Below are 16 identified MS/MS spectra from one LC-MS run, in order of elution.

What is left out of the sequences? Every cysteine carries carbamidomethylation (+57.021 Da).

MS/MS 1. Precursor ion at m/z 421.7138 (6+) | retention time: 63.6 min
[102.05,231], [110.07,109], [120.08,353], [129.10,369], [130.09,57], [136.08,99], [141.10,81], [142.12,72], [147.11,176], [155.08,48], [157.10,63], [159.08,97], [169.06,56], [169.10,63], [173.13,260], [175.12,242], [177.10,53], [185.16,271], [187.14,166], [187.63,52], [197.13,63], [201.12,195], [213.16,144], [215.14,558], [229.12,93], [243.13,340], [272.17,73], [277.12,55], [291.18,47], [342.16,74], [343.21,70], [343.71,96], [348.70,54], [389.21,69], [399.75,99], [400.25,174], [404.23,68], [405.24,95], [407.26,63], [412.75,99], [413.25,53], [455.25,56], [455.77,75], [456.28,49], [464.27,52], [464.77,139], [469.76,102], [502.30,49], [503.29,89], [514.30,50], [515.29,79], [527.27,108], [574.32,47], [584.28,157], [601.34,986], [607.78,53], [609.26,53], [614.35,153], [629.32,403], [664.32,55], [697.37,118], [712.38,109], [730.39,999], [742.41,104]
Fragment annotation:
- y1, 175.12
- y4²⁺, 291.18
- y5²⁺, 348.70
- y6²⁺, 405.24
- y7²⁺, 469.76
- y8²⁺, 527.27
- b2, 215.14
- b2-H2O, 197.13
- a2, 187.14
- immonium E, 102.05
- immonium H, 110.07
Proposed peptide: LTGVPAGEHGHSSELDELDRLHR
How sure: 0.90
Other contenders: nothing close
Cleavages seen: 7 of 22

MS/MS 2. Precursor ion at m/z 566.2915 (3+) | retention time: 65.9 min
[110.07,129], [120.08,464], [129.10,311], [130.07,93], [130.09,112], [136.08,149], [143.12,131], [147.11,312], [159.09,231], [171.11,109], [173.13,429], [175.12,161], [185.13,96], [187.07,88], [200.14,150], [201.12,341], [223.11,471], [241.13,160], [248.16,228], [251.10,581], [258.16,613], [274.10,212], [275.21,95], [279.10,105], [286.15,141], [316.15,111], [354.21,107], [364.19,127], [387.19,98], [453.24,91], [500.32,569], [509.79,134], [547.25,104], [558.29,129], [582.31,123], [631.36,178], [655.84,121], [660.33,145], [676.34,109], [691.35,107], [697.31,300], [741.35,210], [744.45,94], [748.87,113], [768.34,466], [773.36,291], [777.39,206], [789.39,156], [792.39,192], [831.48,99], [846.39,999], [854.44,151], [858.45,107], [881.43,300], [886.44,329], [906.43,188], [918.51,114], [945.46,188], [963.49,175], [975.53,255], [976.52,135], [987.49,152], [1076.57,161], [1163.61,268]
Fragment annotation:
- y1, 147.11
- y2, 275.21
- y4, 500.32
- y5, 631.36
- y6, 744.45
- y7, 831.48
- y8, 918.51
- y9, 975.53
- y10, 1076.57
- y11, 1163.61
- y11²⁺, 582.31
- y12²⁺, 655.84
- y13²⁺, 691.35
- y14²⁺, 748.87
- y15²⁺, 792.39
- b2, 201.12
- b3, 316.15
- b4, 387.19
- y1-H2O, 129.10
- y1-NH3, 130.09
- a2, 173.13
- int SDA, 274.10
- int PQK, 354.21
- immonium F, 120.08
Proposed peptide: LSDAFSTGSSIMPQKK
How sure: 0.99
Other contenders: nothing close
Cleavages seen: 14 of 15
Looks chimeric with: SYLAFCNTR (2+, m/z 566.27): y1 175.12, b2 251.10, b3 364.19, y5 697.31, y6 768.34, y7 881.43

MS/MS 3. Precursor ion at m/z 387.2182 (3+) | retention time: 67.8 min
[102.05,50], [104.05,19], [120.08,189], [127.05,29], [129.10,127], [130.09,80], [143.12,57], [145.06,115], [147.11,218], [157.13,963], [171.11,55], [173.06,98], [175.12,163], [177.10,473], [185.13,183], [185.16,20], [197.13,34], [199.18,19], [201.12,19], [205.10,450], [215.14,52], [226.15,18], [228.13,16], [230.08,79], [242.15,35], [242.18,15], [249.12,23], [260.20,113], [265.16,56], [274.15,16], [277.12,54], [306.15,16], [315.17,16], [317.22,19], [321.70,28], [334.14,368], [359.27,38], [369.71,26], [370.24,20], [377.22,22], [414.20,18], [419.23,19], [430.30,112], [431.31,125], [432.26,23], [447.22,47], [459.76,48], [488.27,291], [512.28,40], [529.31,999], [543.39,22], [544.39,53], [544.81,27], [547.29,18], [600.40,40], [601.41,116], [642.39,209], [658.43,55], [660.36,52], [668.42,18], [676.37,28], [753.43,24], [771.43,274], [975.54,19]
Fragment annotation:
- y1, 175.12
- y3, 432.26
- y4, 529.31
- y4²⁺, 265.16
- y5, 642.39
- y5²⁺, 321.70
- y6, 771.43
- y7²⁺, 459.76
- y8²⁺, 488.27
- y9²⁺, 544.81
- b2, 185.13
- b3, 242.15
- y4-NH3, 512.28
- y6-H2O, 753.43
- y6-H2O²⁺, 377.22
- a2, 157.13
- int LG-CO, 143.12
- int LG, 171.11
- int GF-CO, 177.10
- int GF, 205.10
- int PK, 226.15
- int FE-CO, 249.12
- int FE, 277.12
- int GFE, 334.14
- int LGFE, 447.22
- immonium E, 102.05
- immonium F, 120.08
Proposed peptide: ALGFEIPKER
How sure: 0.99
Other contenders: nothing close
Cleavages seen: 8 of 9
Looks chimeric with: DGGLAVLK (2+, m/z 386.73): y1 147.11, b2 173.06, b3 230.08, y2 260.20, y3 359.27, y4 430.30, y5 543.39, y6 600.40

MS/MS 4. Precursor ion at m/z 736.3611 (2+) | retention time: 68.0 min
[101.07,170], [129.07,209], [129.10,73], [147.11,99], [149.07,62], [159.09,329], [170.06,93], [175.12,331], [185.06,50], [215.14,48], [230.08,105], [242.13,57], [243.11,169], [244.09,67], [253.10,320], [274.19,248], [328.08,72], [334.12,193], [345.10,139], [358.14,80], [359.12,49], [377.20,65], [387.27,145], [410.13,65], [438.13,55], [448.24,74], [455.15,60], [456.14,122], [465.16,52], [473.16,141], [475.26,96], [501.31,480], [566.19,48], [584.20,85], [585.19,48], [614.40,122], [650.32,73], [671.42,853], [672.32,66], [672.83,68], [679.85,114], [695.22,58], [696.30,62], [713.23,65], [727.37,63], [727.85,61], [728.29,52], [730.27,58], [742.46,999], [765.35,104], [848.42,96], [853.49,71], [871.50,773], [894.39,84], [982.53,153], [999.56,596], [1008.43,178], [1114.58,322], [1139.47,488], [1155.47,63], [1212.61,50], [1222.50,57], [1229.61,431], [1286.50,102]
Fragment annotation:
- y1, 175.12
- y2, 274.19
- y3, 387.27
- y4, 501.31
- y5, 614.40
- y6, 671.42
- y7, 742.46
- y8, 871.50
- y9, 999.56
- y10, 1114.58
- y11, 1229.61
- b2, 129.07
- b3, 243.11
- b4, 358.14
- b5, 473.16
- b7, 730.27
- y8-H2O, 853.49
- y9-NH3, 982.53
- b5-H2O, 455.15
- b5-NH3, 456.14
- b6-NH3, 584.20
- b7-NH3, 713.23
- a2, 101.07
- p-NH3²⁺, 727.85
- int ND, 230.08
- int DQ, 244.09
- int NDD, 345.10
- int DDQ, 359.12
Proposed peptide: GANDDQEAGINIVR
How sure: 0.99
Other contenders: nothing close
Cleavages seen: 12 of 13
Looks chimeric with: WM(ox)MNEDAMATEK (2+, m/z 736.80): y1 147.11, b2 334.12, y3 377.20, y4 448.24, b3 465.16, y6 650.32, y7 765.35, y8 894.39, y9 1008.43, y10 1139.47, y11 1286.50

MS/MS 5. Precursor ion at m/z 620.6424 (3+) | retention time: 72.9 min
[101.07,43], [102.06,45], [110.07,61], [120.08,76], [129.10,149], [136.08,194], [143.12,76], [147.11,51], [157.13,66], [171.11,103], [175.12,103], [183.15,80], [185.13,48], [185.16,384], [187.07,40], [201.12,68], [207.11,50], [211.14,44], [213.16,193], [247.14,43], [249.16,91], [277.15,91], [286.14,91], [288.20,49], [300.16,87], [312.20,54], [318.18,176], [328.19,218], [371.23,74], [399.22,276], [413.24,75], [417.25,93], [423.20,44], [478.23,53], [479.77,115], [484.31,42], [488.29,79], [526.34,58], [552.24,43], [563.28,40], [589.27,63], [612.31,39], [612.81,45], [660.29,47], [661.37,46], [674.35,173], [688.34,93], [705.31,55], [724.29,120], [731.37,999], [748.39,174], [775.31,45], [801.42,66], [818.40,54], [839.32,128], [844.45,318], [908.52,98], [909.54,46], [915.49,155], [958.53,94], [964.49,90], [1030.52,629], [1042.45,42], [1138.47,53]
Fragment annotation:
- y1, 175.12
- y3, 423.20
- y4, 552.24
- y6, 724.29
- y7, 839.32
- y10, 1138.47
- b5, 526.34
- b6²⁺, 312.20
- b9, 908.52
- y6-CH4SO, 660.29
- y7-CH4SO, 775.31
- immonium E, 102.06
Proposed peptide: IKVANPVADLDGDEM(ox)TR
How sure: 0.90
Other contenders: nothing close
Cleavages seen: 9 of 16

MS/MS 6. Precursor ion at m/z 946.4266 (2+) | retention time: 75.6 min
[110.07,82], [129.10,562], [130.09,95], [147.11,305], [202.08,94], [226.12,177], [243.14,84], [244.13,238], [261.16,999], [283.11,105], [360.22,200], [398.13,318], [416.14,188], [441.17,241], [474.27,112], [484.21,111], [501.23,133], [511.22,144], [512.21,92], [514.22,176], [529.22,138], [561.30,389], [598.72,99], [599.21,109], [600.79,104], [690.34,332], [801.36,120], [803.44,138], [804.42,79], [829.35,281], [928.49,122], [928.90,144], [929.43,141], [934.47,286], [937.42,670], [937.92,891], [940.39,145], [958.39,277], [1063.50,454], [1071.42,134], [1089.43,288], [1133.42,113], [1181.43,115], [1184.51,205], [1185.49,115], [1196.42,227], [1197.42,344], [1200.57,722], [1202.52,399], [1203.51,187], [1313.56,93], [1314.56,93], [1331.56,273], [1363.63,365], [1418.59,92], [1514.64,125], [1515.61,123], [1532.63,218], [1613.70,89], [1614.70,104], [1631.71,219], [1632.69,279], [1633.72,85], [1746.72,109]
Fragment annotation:
- y1, 147.11
- y2, 261.16
- y3, 360.22
- y4, 474.27
- y5, 561.30
- y6, 690.34
- y8, 934.47
- y9, 1063.50
- y10, 1200.57
- y10²⁺, 600.79
- y11, 1363.63
- b4, 416.14
- b5, 529.22
- b7, 829.35
- b8, 958.39
- b9, 1089.43
- b10, 1202.52
- b11, 1331.56
- b12, 1418.59
- b13, 1532.63
- b14, 1631.71
- y1-H2O, 129.10
- y1-NH3, 130.09
- y2-H2O, 243.14
- y2-NH3, 244.13
- b3-H2O, 283.11
- b4-H2O, 398.13
- b5-H2O, 511.22
- b8-H2O, 940.39
- b9-H2O, 1071.42
- b10-H2O, 1184.51
- b10-NH3, 1185.49
- b11-H2O, 1313.56
- b13-NH3, 1515.61
- b14-H2O, 1613.70
- a5, 501.23
- a7, 801.36
- p-H2O²⁺, 937.42
- p-NH3²⁺, 937.92
- int SN, 202.08
- immonium H, 110.07
- b11-H2O+i, 1314.56
- b14-H2O+i, 1614.70
Proposed peptide: EGNDLYHEMIESNVNK
How sure: 0.99
Other contenders: nothing close
Cleavages seen: 12 of 15

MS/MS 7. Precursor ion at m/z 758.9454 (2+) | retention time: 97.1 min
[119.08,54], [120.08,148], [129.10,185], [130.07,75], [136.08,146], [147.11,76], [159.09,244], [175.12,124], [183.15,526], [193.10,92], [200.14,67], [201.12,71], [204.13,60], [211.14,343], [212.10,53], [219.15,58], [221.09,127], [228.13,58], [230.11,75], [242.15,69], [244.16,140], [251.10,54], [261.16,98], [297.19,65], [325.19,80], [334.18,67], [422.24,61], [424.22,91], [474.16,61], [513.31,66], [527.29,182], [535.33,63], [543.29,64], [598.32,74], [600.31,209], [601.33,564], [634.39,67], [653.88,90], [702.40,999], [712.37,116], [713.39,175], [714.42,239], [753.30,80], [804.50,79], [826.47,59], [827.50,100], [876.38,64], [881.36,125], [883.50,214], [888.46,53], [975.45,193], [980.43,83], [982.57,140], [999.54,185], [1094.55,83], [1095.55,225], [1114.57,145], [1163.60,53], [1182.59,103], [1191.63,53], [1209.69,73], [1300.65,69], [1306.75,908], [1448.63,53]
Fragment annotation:
- y1, 147.11
- y2, 204.13
- y6, 543.29
- y7, 600.31
- y8, 713.39
- y9, 826.47
- y10, 883.50
- y11, 982.57
- y14, 1209.69
- y15, 1306.75
- y15²⁺, 653.88
- y16²⁺, 702.40
- b2, 211.14
- b5, 422.24
- b6, 535.33
- b7, 634.39
- b9, 804.50
- y1-H2O, 129.10
- a2, 183.15
- int PN, 212.10
- int GGI, 228.13
- int PGGI, 325.19
Proposed peptide: LPPGGIVGIIGPNGAGK
How sure: 0.99
Other contenders: nothing close
Cleavages seen: 12 of 16
Looks chimeric with: AKQDM(ox)NATVWDGDIIPLSER (3+, m/z 759.04): y1 175.12, b2 200.14, y5 601.33, y6 714.42, y7 827.50, b9 975.45, y9 999.54, y10 1114.57, y11 1300.65

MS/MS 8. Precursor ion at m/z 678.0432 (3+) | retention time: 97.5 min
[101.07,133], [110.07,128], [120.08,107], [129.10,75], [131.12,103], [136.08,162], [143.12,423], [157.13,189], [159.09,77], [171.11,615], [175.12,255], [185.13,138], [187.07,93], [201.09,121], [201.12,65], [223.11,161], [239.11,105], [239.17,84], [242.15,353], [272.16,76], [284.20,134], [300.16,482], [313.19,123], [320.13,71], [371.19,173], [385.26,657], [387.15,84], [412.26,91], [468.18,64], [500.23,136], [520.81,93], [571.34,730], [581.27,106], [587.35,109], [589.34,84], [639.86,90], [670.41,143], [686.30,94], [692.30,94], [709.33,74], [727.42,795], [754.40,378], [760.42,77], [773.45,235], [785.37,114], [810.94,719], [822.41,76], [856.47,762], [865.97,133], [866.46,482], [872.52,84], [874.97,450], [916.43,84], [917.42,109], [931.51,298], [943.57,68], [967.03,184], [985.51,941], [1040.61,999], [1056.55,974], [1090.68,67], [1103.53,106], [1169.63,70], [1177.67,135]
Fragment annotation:
- y1, 175.12
- y5, 587.35
- y7, 773.45
- y8, 872.52
- y9, 943.57
- y10, 1040.61
- y10²⁺, 520.81
- y11, 1177.67
- y11²⁺, 589.34
- y12²⁺, 639.86
- y15²⁺, 810.94
- y16²⁺, 874.97
- y17²⁺, 931.51
- y18²⁺, 967.03
- b2, 171.11
- b3, 284.20
- b4, 412.26
- y16-H2O²⁺, 865.97
- y16-NH3²⁺, 866.46
- a2, 143.12
- int AI-CO, 157.13
- int AI, 185.13
- int AE, 201.09
- int TH, 239.11
- int IQ, 242.15
- int AIQ, 313.19
- int NDTH, 468.18
- immonium Q, 101.07
- immonium H, 110.07
Proposed peptide: VAIQLNDTHPAVSVAELVR
How sure: 0.99
Other contenders: nothing close
Cleavages seen: 12 of 18
Looks chimeric with: ADIAEEGVWPIR (2+, m/z 678.35): b2 187.07, b3 300.16, b4 371.19, y3 385.26, b5 500.23, y4 571.34, y5 670.41, b7 686.30, y6 727.42, b8 785.37, y7 856.47, y8 985.51, y9 1056.55, y10 1169.63

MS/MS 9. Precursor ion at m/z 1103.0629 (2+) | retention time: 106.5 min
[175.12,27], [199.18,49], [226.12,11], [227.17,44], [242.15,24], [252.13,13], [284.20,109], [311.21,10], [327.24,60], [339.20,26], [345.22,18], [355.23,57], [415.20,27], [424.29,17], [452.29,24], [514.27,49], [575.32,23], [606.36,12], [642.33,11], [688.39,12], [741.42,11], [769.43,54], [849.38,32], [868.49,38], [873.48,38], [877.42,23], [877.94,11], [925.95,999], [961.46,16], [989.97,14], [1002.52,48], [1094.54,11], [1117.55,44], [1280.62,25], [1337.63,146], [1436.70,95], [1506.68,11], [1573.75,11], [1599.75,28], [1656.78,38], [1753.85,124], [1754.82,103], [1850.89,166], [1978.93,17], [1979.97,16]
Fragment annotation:
- y1, 175.12
- y3, 345.22
- y5, 575.32
- y6, 688.39
- y9, 873.48
- y10, 1002.52
- y11, 1117.55
- y12, 1280.62
- y13, 1337.63
- y14, 1436.70
- y15, 1599.75
- y16, 1656.78
- y17, 1753.85
- y17²⁺, 877.42
- y18, 1850.89
- y18²⁺, 925.95
- y19²⁺, 961.46
- y20, 1978.93
- y20²⁺, 989.97
- b2, 227.17
- b3, 284.20
- b4, 355.23
- b5, 452.29
- b7, 606.36
- b8, 769.43
- b9, 868.49
- y7-H2O, 741.42
- a2, 199.18
- a4, 327.24
- a5, 424.29
- p-NH3²⁺, 1094.54
- int GAP, 226.12
- int IGA, 242.15
- int PPG, 252.13
- int IGAP, 339.20
- int PPGY, 415.20
- int PPGYV, 514.27
Proposed peptide: LIGAPPGYVGYDEGGALTEAVR
How sure: 0.99
Other contenders: nothing close
Cleavages seen: 16 of 21

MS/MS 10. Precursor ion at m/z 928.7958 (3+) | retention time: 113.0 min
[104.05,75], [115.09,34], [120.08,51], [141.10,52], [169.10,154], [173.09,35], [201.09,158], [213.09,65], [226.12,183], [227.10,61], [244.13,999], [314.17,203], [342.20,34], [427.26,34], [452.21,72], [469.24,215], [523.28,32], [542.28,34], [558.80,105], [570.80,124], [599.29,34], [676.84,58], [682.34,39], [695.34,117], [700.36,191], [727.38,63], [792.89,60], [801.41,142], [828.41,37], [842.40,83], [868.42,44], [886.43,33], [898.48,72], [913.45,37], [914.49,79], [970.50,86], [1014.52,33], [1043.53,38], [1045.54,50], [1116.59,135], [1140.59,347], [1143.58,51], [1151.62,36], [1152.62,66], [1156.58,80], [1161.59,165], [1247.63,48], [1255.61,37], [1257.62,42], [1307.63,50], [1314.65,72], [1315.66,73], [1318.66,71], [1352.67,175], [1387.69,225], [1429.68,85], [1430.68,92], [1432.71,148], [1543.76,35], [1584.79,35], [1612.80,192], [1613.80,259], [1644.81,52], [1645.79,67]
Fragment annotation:
- y6, 700.36
- y7, 801.41
- y8, 914.49
- y9, 1043.53
- y10, 1140.59
- y10²⁺, 570.80
- y11, 1255.61
- y12, 1352.67
- y12²⁺, 676.84
- b8, 898.48
- b9, 1045.54
- b9²⁺, 523.28
- b10, 1116.59
- b10²⁺, 558.80
- b11, 1247.63
- b12, 1318.66
- b13, 1432.71
- y6-H2O, 682.34
- immonium M, 104.05
- immonium F, 120.08
Proposed peptide: SMAERPIIFAMANPDPEITPEEVAR
How sure: 0.99
Other contenders: nothing close
Cleavages seen: 12 of 24
Looks chimeric with: AEILDGTWKFPEPQPAG (2+, m/z 928.47): b2 201.09, y3 244.13, b3 314.17, y5 469.24, b5 542.28, y7 695.34, y8 842.40, b8 886.43, y9 970.50, b9 1014.52, y10 1156.58, b10 1161.59, y11 1257.62, y12 1314.65, b12 1387.69, y13 1429.68, b14 1612.80

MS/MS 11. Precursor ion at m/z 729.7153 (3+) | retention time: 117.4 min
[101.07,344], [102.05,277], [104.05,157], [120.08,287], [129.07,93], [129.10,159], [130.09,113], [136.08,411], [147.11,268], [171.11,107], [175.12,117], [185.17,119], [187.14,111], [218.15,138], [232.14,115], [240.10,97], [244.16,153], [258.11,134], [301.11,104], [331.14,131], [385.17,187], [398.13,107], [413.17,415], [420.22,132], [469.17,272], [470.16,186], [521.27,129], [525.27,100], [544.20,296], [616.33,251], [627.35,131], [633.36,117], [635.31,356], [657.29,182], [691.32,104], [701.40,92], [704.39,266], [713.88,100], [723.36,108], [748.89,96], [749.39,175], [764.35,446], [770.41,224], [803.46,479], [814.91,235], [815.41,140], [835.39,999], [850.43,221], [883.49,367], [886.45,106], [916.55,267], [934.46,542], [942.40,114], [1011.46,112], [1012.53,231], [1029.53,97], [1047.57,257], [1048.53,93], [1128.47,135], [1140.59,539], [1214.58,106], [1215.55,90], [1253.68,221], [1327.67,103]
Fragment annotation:
- y1, 175.12
- y2, 232.14
- y4, 420.22
- y5, 521.27
- y6, 635.31
- y7, 764.35
- y8, 835.39
- y9, 934.46
- b5, 616.33
- b7, 770.41
- b8, 883.49
- b9, 1012.53
- b10, 1140.59
- b11, 1253.68
- y10-H2O, 1029.53
- int PGLEQ, 525.27
- immonium Q, 101.07
- immonium E, 102.05
- immonium Y, 136.08
Proposed peptide: IPIYEPGLEQLVAENTSTGR
How sure: 0.99
Other contenders: nothing close
Cleavages seen: 13 of 19

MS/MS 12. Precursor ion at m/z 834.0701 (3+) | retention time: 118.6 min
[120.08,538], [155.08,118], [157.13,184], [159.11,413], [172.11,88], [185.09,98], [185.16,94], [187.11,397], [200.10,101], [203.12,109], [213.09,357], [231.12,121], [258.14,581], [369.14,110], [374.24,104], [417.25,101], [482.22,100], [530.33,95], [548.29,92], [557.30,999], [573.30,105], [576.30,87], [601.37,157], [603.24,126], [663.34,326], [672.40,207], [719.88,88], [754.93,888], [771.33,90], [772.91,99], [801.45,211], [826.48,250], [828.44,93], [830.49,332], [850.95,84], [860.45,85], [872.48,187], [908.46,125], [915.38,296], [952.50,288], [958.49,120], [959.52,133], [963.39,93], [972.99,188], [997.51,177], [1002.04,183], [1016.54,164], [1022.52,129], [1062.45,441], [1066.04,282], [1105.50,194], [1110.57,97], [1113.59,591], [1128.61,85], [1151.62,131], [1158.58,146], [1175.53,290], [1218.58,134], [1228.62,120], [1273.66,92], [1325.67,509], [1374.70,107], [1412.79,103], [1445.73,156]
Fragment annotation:
- y5, 417.25
- y6, 530.33
- y7, 601.37
- y8, 672.40
- y9, 801.45
- y10, 872.48
- y11, 959.52
- y12, 1016.54
- y13, 1113.59
- y13²⁺, 557.30
- y14, 1228.62
- y15, 1325.67
- y15²⁺, 663.34
- y16²⁺, 719.88
- b5, 603.24
- b7, 771.33
- b9, 915.38
- b10, 1062.45
- b11, 1175.53
- y3-NH3, 258.14
- y13-H2O²⁺, 548.29
- a2, 185.16
- int PG, 155.08
- int DP-CO, 185.09
- int AAG, 200.10
- int DP, 213.09
- int PASGFL, 573.30
- immonium F, 120.08
Proposed peptide: LVDCDPASGFLPDPGSAEAALAAGAK
How sure: 0.99
Other contenders: nothing close
Cleavages seen: 15 of 25
From protein: aspartate transaminase (pRL100365, Q1M7E1)
Looks chimeric with: SVALSVEDGVVATYIHNAVSDGLGK (3+, m/z 834.44): b2 187.11, y4 374.24, y6 576.30, y10 997.51, y12 1273.66, y13 1374.70, y14 1445.73

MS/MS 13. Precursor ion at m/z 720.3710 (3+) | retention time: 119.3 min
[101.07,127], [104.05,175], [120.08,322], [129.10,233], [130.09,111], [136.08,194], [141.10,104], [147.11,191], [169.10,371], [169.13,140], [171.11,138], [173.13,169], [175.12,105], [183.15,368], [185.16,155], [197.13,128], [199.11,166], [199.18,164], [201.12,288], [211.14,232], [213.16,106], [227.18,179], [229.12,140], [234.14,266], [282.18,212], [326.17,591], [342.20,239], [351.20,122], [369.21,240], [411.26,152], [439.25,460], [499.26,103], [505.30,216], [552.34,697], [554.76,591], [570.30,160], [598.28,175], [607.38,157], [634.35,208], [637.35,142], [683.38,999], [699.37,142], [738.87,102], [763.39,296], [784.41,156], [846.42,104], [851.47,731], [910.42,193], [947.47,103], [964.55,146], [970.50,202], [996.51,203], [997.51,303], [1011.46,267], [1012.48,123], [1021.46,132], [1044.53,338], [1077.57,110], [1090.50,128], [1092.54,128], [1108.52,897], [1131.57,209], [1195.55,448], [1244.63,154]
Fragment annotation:
- y1, 147.11
- y2, 234.14
- y5, 505.30
- y6, 634.35
- y7, 763.39
- y8, 910.42
- y9, 1011.46
- y10, 1108.52
- y10²⁺, 554.76
- y11, 1195.55
- y11²⁺, 598.28
- y14²⁺, 738.87
- b2, 211.14
- b3, 326.17
- b4, 439.25
- b5, 552.34
- b6, 683.38
- b8, 851.47
- b9, 964.55
- y1-H2O, 129.10
- y1-NH3, 130.09
- y8-CH4SO, 846.42
- y9-CH4SO, 947.47
- y10-H2O, 1090.50
- a2, 183.15
- a4, 411.26
- int PA-CO, 141.10
- int PA, 169.10
- int PT-CO, 171.11
- int LS-CO, 173.13
- int PT, 199.11
- int IL-CO, 199.18
- int LS, 201.12
- int IL, 227.18
- int ID, 229.12
- int PAL, 282.18
- int IDI, 342.20
- int PALS, 369.21
- immonium M, 104.05
Proposed peptide: PIDILMPALSPTM(ox)EEGTLSK
How sure: 0.99
Other contenders: nothing close
Cleavages seen: 15 of 19

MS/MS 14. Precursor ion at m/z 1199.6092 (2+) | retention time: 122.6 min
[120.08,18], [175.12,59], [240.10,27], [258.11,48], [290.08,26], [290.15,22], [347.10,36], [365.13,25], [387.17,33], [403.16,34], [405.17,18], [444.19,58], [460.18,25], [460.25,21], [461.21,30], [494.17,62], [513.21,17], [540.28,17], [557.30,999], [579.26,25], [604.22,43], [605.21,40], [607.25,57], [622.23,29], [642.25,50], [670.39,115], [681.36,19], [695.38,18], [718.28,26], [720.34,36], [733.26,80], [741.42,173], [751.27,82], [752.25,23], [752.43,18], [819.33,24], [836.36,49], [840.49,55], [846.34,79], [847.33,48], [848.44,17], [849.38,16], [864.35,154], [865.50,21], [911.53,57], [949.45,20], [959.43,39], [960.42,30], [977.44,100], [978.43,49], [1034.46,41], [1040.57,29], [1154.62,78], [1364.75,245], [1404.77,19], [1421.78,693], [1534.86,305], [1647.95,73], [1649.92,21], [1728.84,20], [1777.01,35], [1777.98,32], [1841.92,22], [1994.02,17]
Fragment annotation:
- y1, 175.12
- y2, 290.15
- y4, 460.25
- y5, 557.30
- y6, 670.39
- y7, 741.42
- y8, 840.49
- y9, 911.53
- y10, 1040.57
- y11, 1154.62
- y13, 1364.75
- y14, 1421.78
- y15, 1534.86
- y16, 1647.95
- y19, 1994.02
- b2, 258.11
- b3, 405.17
- b5, 622.23
- b6, 751.27
- b7, 864.35
- b8, 977.44
- b9, 1034.46
- b16, 1728.84
- b17, 1841.92
- y5-NH3, 540.28
- b2-H2O, 240.10
- b3-H2O, 387.17
- b4-H2O, 444.19
- b5-H2O, 604.22
- b5-NH3, 605.21
- b6-H2O, 733.26
- b7-H2O, 846.34
- b7-NH3, 847.33
- b8-H2O, 959.43
- b8-NH3, 960.42
- a7, 836.36
- a8, 949.45
- int CE, 290.08
- int GCE, 347.10
- int FGC, 365.13
- int CEI, 403.16
- int FGCE, 494.17
- immonium F, 120.08
Proposed peptide: EQFGCEIIGPINEAVAIPGLDR
How sure: 0.99
Other contenders: nothing close
Cleavages seen: 17 of 21

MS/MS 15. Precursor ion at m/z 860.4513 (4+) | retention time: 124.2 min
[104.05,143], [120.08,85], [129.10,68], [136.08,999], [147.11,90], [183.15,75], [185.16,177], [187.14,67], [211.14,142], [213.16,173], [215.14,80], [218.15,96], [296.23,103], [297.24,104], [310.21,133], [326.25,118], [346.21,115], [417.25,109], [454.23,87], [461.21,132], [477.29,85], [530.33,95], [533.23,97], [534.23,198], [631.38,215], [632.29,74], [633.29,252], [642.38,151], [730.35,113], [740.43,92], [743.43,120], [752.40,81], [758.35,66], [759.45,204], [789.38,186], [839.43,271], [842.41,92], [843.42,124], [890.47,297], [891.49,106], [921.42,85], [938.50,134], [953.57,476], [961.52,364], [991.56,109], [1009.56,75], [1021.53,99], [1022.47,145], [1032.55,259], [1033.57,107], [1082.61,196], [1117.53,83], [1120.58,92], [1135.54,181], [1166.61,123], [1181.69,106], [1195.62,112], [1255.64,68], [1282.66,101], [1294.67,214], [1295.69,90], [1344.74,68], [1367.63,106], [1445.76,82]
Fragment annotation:
- y1, 147.11
- y2, 218.15
- y6, 642.38
- y7, 743.43
- y9, 953.57
- y9²⁺, 477.29
- y10, 1082.61
- y11, 1181.69
- y12, 1344.74
- b2, 213.16
- b3, 326.25
- b7, 740.43
- b10, 1009.56
- y1-H2O, 129.10
- b9-NH3, 891.49
- b10-H2O, 991.56
- a2, 185.16
- int PGLAD, 454.23
- immonium M, 104.05
- immonium Y, 136.08
Proposed peptide: VILVNSNPATIMTDPGLADATYVEPITPEVVAK
How sure: 0.90
Other contenders: nothing close
Cleavages seen: 12 of 32
Looks chimeric with: AAGFNPEAYTLYSYAAMQTIAGAAK (3+, m/z 860.75): y4 346.21, y5 417.25, b5 461.21, y6 530.33, y7 631.38, b8 758.35, y9 890.47, y10 961.52, y11 1032.55, b11 1135.54, y12 1195.62

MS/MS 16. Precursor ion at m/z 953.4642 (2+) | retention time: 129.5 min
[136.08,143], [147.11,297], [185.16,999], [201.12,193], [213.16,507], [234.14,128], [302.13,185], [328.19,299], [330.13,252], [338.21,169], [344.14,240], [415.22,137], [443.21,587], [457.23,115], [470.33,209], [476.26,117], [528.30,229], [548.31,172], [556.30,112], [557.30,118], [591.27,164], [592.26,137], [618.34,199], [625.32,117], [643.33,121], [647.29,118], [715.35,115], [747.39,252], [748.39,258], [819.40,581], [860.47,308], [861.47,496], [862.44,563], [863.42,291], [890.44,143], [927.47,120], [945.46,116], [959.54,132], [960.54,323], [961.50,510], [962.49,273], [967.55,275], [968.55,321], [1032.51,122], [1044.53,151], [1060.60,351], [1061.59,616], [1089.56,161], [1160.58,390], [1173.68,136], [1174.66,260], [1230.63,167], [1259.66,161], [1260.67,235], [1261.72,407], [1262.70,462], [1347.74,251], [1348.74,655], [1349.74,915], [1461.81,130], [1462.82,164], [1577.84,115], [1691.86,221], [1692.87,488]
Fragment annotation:
- y1, 147.11
- y6, 591.27
- y9, 862.44
- y10, 961.50
- y11, 1089.56
- y12, 1160.58
- y13, 1259.66
- b2, 201.12
- b6, 647.29
- b9, 945.46
- b10, 1044.53
- y3-NH3, 302.13
Proposed peptide: ISTSEEVAQVGTISANGDK
How sure: 0.90
Other contenders: nothing close
Cleavages seen: 8 of 18
Looks chimeric with: IVDDLSSLTVLEAAELSK (2+, m/z 952.02): b2 213.16, y2 234.14, b3 328.19, b4 443.21, b5 556.30, y6 618.34, b6 643.33, y7 747.39, y8 860.47, y9 959.54, y10 1060.60, y11 1173.68, y13 1347.74

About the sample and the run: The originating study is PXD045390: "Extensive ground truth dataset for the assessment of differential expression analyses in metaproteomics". Enzyme: trypsin. Fragment spectra were generated by HCD and measured on Orbitrap Exploris 480.